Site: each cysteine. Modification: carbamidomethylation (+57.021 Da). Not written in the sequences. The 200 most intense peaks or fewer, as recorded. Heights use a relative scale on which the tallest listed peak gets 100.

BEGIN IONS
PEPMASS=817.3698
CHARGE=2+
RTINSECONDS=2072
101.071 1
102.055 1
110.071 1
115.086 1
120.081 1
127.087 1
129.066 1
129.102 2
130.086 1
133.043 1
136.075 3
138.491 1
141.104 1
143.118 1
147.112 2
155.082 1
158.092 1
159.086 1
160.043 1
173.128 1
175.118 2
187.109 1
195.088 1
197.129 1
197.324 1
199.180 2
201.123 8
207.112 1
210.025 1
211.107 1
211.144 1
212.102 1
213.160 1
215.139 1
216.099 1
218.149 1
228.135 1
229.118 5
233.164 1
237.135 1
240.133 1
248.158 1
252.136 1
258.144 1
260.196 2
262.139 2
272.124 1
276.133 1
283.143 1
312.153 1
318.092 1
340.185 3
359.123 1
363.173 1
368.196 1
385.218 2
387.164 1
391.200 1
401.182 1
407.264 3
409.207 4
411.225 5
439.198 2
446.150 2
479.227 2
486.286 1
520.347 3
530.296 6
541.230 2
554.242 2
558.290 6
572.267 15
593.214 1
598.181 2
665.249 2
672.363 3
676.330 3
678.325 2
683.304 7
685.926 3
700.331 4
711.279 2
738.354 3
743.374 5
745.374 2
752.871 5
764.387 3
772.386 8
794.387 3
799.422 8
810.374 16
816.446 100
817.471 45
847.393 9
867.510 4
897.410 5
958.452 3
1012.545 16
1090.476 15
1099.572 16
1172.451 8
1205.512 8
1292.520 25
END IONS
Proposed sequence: EVLSDDQFQYFDK
Reliability: firm
Runners-up: none
Formula: C74H104N16O26
Monoisotopic mass: 1632.7308 Da
Share of listed intensity explained: 27%
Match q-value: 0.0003
Protein match: GED domain-containing protein (PPAR00522_LOCUS9764, A0A7S0UVU4)
Protein positions: 246-258
Observed mass: 1632.725 Da
Residues the ladder does not order: E1-V2, D6-Q7
Annotated peaks: 1292.52 y10 | 1090.48 y8 | 572.27 y4 | 847.39 y6 | 1205.51 y9 | 201.12 a2 | 683.30 y5-NH3 | 229.12 b2 | 411.23 b4-H2O | 700.33 y5 | 409.21 y3 | 136.08 immonium Y | 129.10 y1-H2O | 147.11 y1 | 446.15 internal-SDDQ | 262.14 y2 | 479.23 y7-H2O^2+ | 439.20 internal-FQY | 211.11 b2-H2O | 391.20 y3-H2O | 318.09 internal-SDD | 120.08 immonium F | 130.09 y1-NH3 | 102.06 a1 | 101.07 immonium Q

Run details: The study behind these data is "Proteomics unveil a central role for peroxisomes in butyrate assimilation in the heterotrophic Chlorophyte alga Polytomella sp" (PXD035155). Taxonomy: Polytomella sp. SAG 198.80. Digestion was done with trypsin. These spectra were measured on Q Exactive HF.